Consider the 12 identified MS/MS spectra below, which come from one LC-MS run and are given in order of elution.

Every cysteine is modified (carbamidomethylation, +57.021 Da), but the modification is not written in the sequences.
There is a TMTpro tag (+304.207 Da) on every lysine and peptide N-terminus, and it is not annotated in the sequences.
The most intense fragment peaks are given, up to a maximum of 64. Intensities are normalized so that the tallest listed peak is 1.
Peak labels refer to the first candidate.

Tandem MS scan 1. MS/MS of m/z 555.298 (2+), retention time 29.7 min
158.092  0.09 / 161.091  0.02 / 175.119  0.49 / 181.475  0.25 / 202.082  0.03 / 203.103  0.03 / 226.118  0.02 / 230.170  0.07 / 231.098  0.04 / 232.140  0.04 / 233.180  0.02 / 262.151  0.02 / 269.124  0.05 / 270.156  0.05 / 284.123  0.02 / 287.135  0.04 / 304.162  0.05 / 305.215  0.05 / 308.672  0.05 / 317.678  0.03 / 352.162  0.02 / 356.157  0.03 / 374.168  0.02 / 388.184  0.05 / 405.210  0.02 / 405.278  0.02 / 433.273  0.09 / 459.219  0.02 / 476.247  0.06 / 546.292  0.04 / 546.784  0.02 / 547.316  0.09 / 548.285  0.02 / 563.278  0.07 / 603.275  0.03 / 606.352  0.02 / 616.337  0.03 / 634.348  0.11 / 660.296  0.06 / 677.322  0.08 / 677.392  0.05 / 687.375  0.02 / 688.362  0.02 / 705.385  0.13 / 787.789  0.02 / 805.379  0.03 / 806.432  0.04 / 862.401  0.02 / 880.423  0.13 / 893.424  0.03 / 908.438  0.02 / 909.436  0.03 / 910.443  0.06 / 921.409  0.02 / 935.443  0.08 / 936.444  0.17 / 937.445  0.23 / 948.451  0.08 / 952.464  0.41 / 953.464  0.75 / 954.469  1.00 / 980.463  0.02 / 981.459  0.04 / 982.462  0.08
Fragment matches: y1 +R (175.119), y2 +E (304.162), y3 +T (405.210), y4 +A (476.247), y5 +S (563.278), y6 +N (677.322), b1 +Q (433.273), b2 +N (547.316), b3 +S (634.348), b4 +A (705.385), b5 +T (806.432), y1-NH3 (158.092), y2-NH3 (287.135), y3-NH3 (388.184), y4-NH3 (459.219), y6-NH3 (660.296), b3-H2O (616.337), b4-H2O (687.375), b4-NH3 (688.362), a1 (405.278), a3 (606.352), a4 (677.392), p-H2O²⁺ (546.292), p-NH3²⁺ (546.784), int. NSAT (374.168), tag ion (305.215)
Call: QNSATER (0.99)
Calculated monoisotopic mass: 1108.5797 Da

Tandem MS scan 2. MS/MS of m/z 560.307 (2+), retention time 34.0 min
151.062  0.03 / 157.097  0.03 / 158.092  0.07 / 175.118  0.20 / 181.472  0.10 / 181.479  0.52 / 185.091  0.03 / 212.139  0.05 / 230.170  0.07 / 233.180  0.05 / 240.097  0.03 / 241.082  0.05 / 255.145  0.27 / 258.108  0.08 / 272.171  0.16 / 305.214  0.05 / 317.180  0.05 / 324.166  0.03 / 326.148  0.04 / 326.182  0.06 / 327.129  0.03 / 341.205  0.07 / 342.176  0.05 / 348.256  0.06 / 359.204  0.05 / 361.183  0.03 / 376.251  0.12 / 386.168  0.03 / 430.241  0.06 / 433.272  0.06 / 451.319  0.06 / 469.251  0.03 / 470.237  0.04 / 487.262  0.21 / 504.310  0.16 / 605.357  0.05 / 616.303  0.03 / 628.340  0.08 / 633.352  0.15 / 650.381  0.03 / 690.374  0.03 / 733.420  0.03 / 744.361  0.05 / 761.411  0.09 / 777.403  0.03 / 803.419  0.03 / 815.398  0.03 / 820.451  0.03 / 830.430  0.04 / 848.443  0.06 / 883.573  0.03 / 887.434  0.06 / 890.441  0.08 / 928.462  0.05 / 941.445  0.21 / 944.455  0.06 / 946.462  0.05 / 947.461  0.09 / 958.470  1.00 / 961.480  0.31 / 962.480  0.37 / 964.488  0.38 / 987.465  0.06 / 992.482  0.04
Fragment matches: y1 +R (175.118), y2 +P (272.171), y3 +S (359.204), y4 +Q (487.262), y5 +E (616.303), y6 +Q (744.361), b1 +A (376.251), b2 +Q (504.310), b3 +E (633.352), b4 +Q (761.411), b5 +S (848.443), y1-NH3 (158.092), y2-NH3 (255.145), y3-NH3 (342.176), y4-H2O (469.251), y4-NH3 (470.237), b5-H2O (830.430), b6-NH3 (928.462), a1 (348.256), a3 (605.357), a4 (733.420), a5 (820.451), int. QEQ (386.168), tag ion (305.214)
Call: AQEQSPR (0.99)
Calculated monoisotopic mass: 1118.6005 Da

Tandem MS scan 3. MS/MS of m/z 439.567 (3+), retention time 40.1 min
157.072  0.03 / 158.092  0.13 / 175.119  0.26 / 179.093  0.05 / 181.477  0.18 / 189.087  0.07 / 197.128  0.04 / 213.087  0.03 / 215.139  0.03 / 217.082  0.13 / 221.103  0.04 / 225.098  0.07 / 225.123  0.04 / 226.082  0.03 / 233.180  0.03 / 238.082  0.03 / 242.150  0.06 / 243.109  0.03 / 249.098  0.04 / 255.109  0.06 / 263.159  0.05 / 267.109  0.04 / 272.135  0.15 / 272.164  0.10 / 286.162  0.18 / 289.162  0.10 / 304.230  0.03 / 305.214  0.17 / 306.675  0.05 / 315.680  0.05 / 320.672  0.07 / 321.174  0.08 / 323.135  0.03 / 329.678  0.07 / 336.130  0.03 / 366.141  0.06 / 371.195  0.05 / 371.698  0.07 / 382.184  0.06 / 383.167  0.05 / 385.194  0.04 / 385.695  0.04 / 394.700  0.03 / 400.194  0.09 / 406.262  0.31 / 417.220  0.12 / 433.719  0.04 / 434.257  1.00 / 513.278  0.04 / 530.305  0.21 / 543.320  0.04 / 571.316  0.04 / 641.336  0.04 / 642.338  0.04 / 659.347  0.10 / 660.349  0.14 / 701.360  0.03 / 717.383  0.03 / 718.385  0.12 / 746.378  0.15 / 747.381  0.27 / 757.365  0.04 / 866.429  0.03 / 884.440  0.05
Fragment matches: y1 +R (175.119), y2 +N (289.162), y3 +Q (417.220), y4 +L (530.305), y5 +E (659.347), y6 +S (746.378), b1 +E (434.257), b2 +H (571.316), b2²⁺ (286.162), b3²⁺ +S (329.678), y1-NH3 (158.092), y2-NH3 (272.135), y3-NH3 (400.194), y4-NH3 (513.278), y5-H2O (641.336), y5-H2O²⁺ (321.174), b3-H2O²⁺ (320.672), b4-H2O²⁺ (385.194), a1 (406.262), a2 (543.320), int. SE-CO (189.087), int. SE (217.082), int. HS (225.098), int. LQ (242.150), int. QN (243.109), int. ELQ (371.195), tag ion (305.214)
Call: EHSELQNR (0.99)
Calculated monoisotopic mass: 1315.6805 Da

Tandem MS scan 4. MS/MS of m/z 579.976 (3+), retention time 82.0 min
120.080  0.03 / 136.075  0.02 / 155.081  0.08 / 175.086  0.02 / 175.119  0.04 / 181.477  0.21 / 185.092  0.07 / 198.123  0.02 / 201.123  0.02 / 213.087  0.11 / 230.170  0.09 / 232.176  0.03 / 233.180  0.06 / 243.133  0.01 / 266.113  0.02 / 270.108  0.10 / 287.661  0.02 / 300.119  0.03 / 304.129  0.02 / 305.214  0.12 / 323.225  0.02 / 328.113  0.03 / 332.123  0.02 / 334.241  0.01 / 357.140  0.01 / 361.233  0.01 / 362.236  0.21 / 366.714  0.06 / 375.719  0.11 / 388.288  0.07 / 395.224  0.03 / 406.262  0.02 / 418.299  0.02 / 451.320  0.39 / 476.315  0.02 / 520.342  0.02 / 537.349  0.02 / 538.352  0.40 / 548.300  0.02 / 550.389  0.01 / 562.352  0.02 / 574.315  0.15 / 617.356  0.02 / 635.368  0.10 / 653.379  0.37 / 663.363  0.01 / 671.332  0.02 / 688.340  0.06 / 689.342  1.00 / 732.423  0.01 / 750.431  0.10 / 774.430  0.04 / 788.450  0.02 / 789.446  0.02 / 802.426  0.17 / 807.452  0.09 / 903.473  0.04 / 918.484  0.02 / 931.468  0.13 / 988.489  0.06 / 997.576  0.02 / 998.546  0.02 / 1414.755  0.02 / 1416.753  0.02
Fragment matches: y1 +K (451.320), y2 +S (538.352), y3 +D (653.379), y4 +P (750.431), y4²⁺ (375.719), y5 +G (807.452), b1 +G (362.236), b3 +PD (574.315), b4 +D (689.342), b5 +L (802.426), b6 +E (931.468), b7 +G (988.489), y2-H2O (520.342), y3-H2O (635.368), y4-H2O (732.423), y4-H2O²⁺ (366.714), y5-H2O (789.446), y5-H2O²⁺ (395.224), y6-H2O (918.484), b4-H2O (671.332), a1 (334.241), a5 (774.430), a6 (903.473), int. GP (155.081), int. PD-CO (185.092), int. PD (213.087), int. LE (243.133), int. GPD (270.108), int. PDS (300.119), int. PDD (328.113), int. GPDS (357.140), tag ion (305.214)
Call: GPDDLEGPDSK (0.99)
Calculated monoisotopic mass: 1736.9078 Da

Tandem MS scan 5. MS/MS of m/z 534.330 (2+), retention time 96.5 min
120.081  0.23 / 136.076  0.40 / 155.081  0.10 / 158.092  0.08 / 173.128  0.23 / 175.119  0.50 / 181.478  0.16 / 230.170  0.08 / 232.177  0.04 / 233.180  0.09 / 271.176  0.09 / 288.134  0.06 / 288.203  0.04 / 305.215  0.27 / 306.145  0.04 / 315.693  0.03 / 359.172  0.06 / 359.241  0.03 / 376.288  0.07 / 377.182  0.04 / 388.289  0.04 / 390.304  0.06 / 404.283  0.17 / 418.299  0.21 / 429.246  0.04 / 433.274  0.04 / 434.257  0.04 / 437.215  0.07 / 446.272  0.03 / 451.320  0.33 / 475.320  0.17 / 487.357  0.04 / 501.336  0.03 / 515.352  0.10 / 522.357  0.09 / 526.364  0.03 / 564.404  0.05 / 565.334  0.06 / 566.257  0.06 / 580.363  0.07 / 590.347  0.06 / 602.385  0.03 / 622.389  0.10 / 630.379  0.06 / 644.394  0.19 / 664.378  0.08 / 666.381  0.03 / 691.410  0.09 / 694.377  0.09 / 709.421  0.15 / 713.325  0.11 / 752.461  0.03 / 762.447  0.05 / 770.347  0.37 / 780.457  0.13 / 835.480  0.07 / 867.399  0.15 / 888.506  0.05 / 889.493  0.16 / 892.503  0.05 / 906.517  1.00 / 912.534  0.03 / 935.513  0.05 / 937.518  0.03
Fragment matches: y1 +R (175.119), y2 +I (288.203), y3 +A (359.241), y4 +S (446.272), y6 +AF (664.378), b1 +V (404.283), b2 +A (475.320), b3 +F (622.389), b4 +S (709.421), b5 +A (780.457), y1-NH3 (158.092), y2-NH3 (271.176), y4-NH3 (429.246), b4-H2O (691.410), b5-H2O (762.447), a1 (376.288), a5 (752.461), int. AFS-H2O (288.134), int. AFS (306.145), int. AFSA (377.182), imm F (120.081), tag ion (305.215)
Call: VAFSAIR (0.90); else VAFSALR (0.05)
Leucine and isoleucine cannot be told apart here.
Calculated monoisotopic mass: 1066.6460 Da

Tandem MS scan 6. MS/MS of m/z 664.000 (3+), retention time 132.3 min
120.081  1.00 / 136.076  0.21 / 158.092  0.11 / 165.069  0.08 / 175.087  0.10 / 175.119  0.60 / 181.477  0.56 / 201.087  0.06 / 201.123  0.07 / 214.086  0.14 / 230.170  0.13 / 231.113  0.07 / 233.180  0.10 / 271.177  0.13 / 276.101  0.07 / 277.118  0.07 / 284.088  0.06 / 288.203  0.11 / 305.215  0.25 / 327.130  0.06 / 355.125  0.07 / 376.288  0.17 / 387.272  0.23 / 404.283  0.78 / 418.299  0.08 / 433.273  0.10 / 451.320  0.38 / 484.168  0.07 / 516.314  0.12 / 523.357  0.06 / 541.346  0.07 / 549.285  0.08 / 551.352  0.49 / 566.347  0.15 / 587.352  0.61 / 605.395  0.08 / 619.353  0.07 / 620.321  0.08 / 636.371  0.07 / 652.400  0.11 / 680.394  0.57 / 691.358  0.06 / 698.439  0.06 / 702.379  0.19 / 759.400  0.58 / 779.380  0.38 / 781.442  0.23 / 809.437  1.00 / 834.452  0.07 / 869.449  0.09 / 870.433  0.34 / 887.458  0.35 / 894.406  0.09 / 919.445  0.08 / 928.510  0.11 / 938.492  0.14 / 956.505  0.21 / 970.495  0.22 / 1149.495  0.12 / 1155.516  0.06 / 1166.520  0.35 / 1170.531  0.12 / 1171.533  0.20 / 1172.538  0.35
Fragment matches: y1 +R (175.119), y2 +L (288.203), y3 +V (387.272), y4 +E (516.314), y5 +A (587.352), y6 +D (702.379), y7 +G (759.400), y8 +Q (887.458), b1 +V (404.283), b2 +F (551.352), b3 +E (680.394), b4 +E (809.437), b5 +F (956.505), y1-NH3 (158.092), y2-NH3 (271.177), y8-H2O (869.449), y8-NH3 (870.433), y9-CH4SO (970.495), b5-H2O (938.492), a1 (376.288), a2 (523.357), a3 (652.400), a4 (781.442), a5 (928.510), int. AE (201.087), int. M(ox)Q (276.101), int. FE (277.118), imm F (120.081), tag ion (305.215)
Call: VFEEFM(ox)QGDAEVLR (0.99)
Calculated monoisotopic mass: 1988.9838 Da

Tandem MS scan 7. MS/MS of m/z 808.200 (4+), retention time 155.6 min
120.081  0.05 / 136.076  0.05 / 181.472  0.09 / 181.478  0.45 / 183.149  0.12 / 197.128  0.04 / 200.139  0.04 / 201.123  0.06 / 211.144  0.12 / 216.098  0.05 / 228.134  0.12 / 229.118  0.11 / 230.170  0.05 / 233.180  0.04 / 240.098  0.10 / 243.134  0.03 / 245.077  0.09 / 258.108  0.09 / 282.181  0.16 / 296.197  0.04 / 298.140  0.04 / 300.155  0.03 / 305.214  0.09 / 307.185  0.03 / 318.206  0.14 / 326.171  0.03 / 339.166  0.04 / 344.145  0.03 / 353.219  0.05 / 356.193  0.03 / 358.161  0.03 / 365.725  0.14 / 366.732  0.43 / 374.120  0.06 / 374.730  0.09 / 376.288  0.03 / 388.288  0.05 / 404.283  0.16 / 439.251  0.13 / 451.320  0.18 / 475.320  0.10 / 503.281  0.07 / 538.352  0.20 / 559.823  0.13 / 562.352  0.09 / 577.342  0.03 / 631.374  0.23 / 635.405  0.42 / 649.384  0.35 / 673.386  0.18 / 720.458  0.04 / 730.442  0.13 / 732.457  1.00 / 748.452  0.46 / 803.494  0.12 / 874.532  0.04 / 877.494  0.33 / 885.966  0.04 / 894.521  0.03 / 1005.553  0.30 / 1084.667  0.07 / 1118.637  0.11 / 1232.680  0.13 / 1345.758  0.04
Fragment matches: y1 +K (451.320), y2 +S (538.352), y3 +P (635.405), y3²⁺ (318.206), y4 +P (732.457), y4²⁺ (366.732), y5 +A (803.494), y6 +A (874.532), y8 +PL (1084.667), b1 +V (404.283), b2 +A (475.320), b3 +S (562.352), b4 +S (649.384), b5 +V (748.452), b6 +E (877.494), b7 +Q (1005.553), b8 +L (1118.637), b9 +N (1232.680), b10 +I (1345.758), b4-H2O (631.374), b5-H2O (730.442), a1 (376.288), a5 (720.458), int. PL-CO (183.149), int. LN-CO (200.139), int. VE-CO (201.123), int. PL (211.144), int. SQ (216.098), int. LN (228.134), int. VE (229.118), int. EQ-H2O (240.098), int. IE (243.134), int. ED (245.077), int. EQ (258.108), int. PLA (282.181), int. DEV (344.145), int. PLAA (353.219), int. QLN (356.193), int. IED (358.161), int. EDE (374.120), tag ion (305.214)
Call: VASSVEQLNIIEDEVSQPLAAPPSK (0.99)
Calculated monoisotopic mass: 3228.7739 Da

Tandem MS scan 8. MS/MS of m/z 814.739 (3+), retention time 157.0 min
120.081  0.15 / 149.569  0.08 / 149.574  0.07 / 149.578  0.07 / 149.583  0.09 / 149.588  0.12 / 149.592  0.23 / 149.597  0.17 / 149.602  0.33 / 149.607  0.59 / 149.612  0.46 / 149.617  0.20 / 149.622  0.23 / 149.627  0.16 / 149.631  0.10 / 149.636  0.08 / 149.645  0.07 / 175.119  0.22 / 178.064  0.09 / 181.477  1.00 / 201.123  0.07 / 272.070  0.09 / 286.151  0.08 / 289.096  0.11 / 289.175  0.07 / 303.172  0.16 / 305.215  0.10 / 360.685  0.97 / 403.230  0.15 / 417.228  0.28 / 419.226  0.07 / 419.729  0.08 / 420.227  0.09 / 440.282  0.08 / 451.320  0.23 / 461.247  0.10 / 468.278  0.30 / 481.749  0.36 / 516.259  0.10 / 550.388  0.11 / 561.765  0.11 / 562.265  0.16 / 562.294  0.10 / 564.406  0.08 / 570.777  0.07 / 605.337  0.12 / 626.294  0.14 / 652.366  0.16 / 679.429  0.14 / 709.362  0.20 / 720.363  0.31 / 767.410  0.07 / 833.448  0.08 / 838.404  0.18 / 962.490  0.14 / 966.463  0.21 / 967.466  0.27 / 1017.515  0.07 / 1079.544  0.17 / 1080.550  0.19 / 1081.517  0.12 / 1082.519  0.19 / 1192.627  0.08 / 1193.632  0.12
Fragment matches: y1 +R (175.119), y4 +SAQ (461.247), y5 +T (562.294), y6 +F (709.362), y7 +E (838.404), y8 +Q (966.463), y9 +I (1079.544), y10 +L (1192.627), b1 +Y (468.278), b2 +H (605.337), b3 +D (720.363), b3²⁺ (360.685), b4 +L (833.448), b4²⁺ (417.228), b5 +E (962.490), b5²⁺ (481.749), b6²⁺ +C (561.765), y2-NH3 (286.151), a1 (440.282), imm F (120.081), tag ion (305.215), b6²⁺ isotope (562.265), y9 isotope (1080.550)
Call: YHDLECQLIQEFTSAQR (0.99)
Calculated monoisotopic mass: 2441.1970 Da

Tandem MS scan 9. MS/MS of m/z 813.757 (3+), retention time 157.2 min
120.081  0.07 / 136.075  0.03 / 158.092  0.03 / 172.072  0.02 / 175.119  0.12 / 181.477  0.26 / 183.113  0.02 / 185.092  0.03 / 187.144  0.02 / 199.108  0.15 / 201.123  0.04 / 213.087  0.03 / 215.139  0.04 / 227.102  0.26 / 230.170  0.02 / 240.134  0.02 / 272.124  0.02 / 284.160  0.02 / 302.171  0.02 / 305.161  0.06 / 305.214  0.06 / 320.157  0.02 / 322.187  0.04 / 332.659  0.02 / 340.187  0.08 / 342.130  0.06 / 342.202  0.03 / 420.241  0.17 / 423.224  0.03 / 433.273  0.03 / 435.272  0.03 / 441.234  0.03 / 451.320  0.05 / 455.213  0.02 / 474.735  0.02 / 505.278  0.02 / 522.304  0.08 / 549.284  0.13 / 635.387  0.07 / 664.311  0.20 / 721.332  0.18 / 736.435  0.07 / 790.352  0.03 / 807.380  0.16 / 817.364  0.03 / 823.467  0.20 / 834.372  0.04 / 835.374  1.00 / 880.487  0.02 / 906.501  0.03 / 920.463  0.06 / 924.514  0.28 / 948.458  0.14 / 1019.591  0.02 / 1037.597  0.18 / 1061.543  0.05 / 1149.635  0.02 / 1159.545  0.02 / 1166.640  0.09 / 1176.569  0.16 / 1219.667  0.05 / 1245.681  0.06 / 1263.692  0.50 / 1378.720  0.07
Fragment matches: y1 +R (175.119), y2 +F (322.187), y3 +L (435.272), y4 +S (522.304), y5 +I (635.387), y6 +T (736.435), y7 +S (823.467), y8 +T (924.514), y9 +L (1037.597), y10 +E (1166.640), y11 +P (1263.692), y12 +D (1378.720), b1 +D (420.241), b2 +E (549.284), b3 +D (664.311), b4 +G (721.332), b5 +N (835.374), b6 +I (948.458), b7 +L (1061.543), b8 +D (1176.569), y1-NH3 (158.092), y2-NH3 (305.161), y4-NH3 (505.278), y8-H2O (906.501), y9-H2O (1019.591), y11-H2O (1245.681), b5-H2O (817.364), b8-NH3 (1159.545), a5 (807.380), a6 (920.463), int. GN (172.072), int. IS-H2O (183.113), int. DP-CO (185.092), int. LT-CO (187.144), int. PE-CO (199.108), int. IS (201.123), int. DP (213.087), int. LT (215.139), int. PE (227.102), int. LTS-H2O (284.160), int. LTS (302.171), int. PEL (340.187), int. DPE (342.130), int. ILD (342.202), int. PELT (441.234), int. LDPE (455.213), imm F (120.081), tag ion (305.214)
Call: DEDGNILDPELTSTISLFR (0.99)
Calculated monoisotopic mass: 2438.2501 Da

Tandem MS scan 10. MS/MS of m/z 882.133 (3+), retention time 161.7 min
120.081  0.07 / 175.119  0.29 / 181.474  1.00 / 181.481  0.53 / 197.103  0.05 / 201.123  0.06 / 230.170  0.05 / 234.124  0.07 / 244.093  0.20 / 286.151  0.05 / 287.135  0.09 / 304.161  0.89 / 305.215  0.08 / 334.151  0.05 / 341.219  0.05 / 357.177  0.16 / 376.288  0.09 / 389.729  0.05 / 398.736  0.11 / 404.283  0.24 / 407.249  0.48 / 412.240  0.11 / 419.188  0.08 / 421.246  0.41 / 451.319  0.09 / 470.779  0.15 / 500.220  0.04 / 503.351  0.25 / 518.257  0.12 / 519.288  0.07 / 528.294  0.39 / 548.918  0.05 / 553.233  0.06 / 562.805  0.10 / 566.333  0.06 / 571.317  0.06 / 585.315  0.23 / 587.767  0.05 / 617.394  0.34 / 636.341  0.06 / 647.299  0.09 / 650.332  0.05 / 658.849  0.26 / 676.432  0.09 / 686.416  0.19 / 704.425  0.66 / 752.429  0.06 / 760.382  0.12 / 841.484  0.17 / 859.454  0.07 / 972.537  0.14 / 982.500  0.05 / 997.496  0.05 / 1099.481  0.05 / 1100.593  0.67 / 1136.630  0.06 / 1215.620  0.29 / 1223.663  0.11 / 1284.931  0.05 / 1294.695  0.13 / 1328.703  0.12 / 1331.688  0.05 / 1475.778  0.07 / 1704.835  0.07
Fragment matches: y1 +R (175.119), y2 +E (304.161), y3 +D (419.188), y4 +V (518.257), y5 +E (647.299), y6 +L (760.382), y7 +V (859.454), y8 +L (972.537), y10 +GA (1100.593), y11 +D (1215.620), y12 +L (1328.703), y13 +F (1475.778), y15 +DN (1704.835), b1 +V (404.283), b2 +V (503.351), b3 +N (617.394), b4 +S (704.425), b5 +H (841.484), b5²⁺ (421.246), b6²⁺ +V (470.779), b7²⁺ +D (528.294), b8²⁺ +N (585.315), b9²⁺ +F (658.849), y2-H2O (286.151), y2-NH3 (287.135), b4-H2O (686.416), b5-H2O²⁺ (412.240), b7-H2O²⁺ (519.288), b9-NH3²⁺ (650.332), a1 (376.288), a4 (676.432), int. DGA (244.093), int. GALV (341.219), int. LDGA (357.177), imm F (120.081), tag ion (305.215)
Call: VVNSHVDNFLDGALVLEVDER (0.99)
Calculated monoisotopic mass: 2643.3829 Da

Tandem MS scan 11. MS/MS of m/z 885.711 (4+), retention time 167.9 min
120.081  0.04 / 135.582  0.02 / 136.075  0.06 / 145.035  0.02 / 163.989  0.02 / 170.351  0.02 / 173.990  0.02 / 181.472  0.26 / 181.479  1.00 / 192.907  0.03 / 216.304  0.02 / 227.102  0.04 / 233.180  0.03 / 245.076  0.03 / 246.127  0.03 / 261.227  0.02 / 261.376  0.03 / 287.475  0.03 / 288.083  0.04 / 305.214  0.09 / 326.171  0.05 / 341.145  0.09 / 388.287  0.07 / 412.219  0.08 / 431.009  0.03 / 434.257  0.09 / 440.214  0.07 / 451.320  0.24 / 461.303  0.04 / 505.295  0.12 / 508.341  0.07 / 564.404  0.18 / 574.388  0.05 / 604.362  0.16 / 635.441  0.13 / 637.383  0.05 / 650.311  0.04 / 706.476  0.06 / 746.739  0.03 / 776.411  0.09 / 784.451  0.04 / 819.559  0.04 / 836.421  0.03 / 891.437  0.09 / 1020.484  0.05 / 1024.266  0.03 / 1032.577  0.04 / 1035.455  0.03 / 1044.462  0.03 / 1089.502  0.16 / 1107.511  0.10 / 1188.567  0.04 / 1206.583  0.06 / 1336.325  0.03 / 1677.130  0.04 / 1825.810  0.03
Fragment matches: y1 +K (451.320), y2 +L (564.404), y3 +A (635.441), y4 +A (706.476), y5 +L (819.559), b1 +E (434.257), b2 +A (505.295), b3 +V (604.362), b5 +GD (776.411), b6 +D (891.437), b7 +E (1020.484), b8 +S (1107.511), b9 +V (1206.583), y10-NH3²⁺ (637.383), b8-H2O (1089.502), b9-H2O (1188.567), int. GDD (288.083), int. VPE (326.171), int. PEN (341.145), int. VPEN (440.214), imm F (120.081), tag ion (305.214)
Call: EAVGDDESVPENVLNFDDLTADALAALK (0.90)
Calculated monoisotopic mass: 3538.8176 Da

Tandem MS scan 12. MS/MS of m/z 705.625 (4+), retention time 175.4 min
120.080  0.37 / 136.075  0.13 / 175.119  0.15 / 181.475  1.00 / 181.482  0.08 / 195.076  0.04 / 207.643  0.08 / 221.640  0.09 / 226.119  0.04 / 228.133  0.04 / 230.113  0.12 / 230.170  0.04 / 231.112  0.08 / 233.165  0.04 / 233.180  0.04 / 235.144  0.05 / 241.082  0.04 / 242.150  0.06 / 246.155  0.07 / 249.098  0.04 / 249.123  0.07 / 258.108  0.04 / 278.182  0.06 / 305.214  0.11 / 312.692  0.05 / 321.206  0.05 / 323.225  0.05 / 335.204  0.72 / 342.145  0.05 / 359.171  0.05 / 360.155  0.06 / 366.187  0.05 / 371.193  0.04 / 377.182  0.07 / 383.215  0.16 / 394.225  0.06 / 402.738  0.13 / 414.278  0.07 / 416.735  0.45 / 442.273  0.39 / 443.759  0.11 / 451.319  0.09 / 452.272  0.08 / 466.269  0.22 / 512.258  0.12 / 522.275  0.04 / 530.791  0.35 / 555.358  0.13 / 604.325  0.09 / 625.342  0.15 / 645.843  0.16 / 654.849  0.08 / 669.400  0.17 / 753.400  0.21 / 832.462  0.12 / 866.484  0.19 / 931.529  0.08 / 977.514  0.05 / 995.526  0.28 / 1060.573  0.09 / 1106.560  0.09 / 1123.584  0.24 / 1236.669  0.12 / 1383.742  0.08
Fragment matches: y1 +R (175.119), y2 +A (246.155), y3 +H (383.215), y4 +E (512.258), y5 +L (625.342), y6 +Q (753.400), y7 +L (866.484), y8 +E (995.526), y9 +Q (1123.584), y10 +L (1236.669), y11 +F (1383.742), b1 +H (442.273), b1²⁺ (221.640), b2 +L (555.358), b2²⁺ (278.182), b3 +N (669.400), b3²⁺ (335.204), b4 +Y (832.462), b4²⁺ (416.735), b5 +V (931.529), b5²⁺ (466.269), b6 +E (1060.573), b6²⁺ (530.791), b7²⁺ +F (604.325), b8²⁺ +T (654.849), y3-NH3 (366.187), y9-NH3 (1106.560), b6-NH3²⁺ (522.275), b8-H2O²⁺ (645.843), a1 (414.278), int. LN (228.133), int. TQ (230.113), int. FT-H2O (231.112), int. LQ (242.150), int. FT (249.123), int. QE (258.108), int. LQE (371.193), int. NYV (377.182), imm F (120.080), imm Y (136.075), tag ion (305.214)
Call: HLNYVEFTQFLQELQLEHAR (0.99)
Calculated monoisotopic mass: 2818.4727 Da

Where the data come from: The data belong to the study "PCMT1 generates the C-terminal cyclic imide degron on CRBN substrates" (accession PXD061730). The study covers Homo sapiens and Mus musculus. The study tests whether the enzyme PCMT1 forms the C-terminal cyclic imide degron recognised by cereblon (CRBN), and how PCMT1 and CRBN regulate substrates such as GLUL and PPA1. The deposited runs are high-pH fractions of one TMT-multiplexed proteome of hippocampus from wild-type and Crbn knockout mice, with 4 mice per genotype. The sample: run type: fraction series; material: hippocampus; tmt channels: wild type and Crbn knockout mice (4 each); fraction: 4. The peptides result from digestion with trypsin. MS/MS on Orbitrap Eclipse, fragmentation by HCD.